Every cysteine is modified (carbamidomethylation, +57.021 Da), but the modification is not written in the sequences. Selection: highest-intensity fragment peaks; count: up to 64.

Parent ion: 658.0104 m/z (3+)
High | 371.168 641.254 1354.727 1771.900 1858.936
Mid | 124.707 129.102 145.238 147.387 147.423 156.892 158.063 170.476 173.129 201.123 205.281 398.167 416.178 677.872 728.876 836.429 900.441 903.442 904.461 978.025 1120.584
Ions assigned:
129.102  y1-H2O
173.129  a2
201.123  b2
677.872  y12^2
904.461  b17-H2O^2
1120.584  y10
1354.727  y12
1771.900  y16
1858.936  y17
Rank 1: LSTSQTPHGQTSMLDLKK
Reliability: 0.60

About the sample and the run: Species listed for the study: Spodoptera frugiperda and Trichoplusia ni. Digest: trypsin. Fragment peaks have been charge-reduced to 1+ wherever their charge could be determined.